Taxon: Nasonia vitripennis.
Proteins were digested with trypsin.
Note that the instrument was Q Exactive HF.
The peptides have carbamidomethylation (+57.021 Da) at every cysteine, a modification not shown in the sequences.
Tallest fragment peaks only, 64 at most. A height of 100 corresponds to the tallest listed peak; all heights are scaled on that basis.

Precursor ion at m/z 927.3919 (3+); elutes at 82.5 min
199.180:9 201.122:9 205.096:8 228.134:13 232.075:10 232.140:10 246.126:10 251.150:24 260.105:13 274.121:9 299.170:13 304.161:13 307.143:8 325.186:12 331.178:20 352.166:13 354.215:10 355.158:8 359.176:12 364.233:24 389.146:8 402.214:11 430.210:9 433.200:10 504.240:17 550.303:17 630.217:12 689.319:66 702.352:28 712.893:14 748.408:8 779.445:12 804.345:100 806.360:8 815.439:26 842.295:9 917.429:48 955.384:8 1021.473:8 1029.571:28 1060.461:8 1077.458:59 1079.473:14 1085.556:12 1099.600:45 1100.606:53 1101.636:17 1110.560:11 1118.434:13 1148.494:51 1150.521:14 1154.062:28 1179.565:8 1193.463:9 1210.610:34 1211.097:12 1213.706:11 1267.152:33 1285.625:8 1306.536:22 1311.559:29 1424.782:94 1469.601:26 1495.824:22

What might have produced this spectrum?
  GFFPDPEQCDLYYACIDGQAEER: high, 99%

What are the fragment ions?
m/z 804.35: y7
m/z 689.32: y6
m/z 1077.46: y9
m/z 1148.49: y10
m/z 917.43: y8
m/z 1311.56: y11
m/z 1469.60: b12
m/z 1306.54: b11
m/z 504.24: y4
m/z 304.16: y2
m/z 352.17: b3
m/z 630.22: int. PEQCD
m/z 433.20: y3
m/z 1193.46: b10
m/z 205.10: b2
m/z 355.16: int. PEQ
m/z 389.15: int. CDL

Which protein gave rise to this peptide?
Chitin-binding type-2 domain-containing protein (100115255, A0A7M6UDL0), residues 36 to 58.

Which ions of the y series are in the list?
y2, y3, y4, y6, y7, y8, y9, y10 and y11.

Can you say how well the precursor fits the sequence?
Since the calculated m/z is 927.3916, the error works out to +0.3 ppm.

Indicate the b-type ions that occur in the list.
b2, b3, b10, b11 and b12.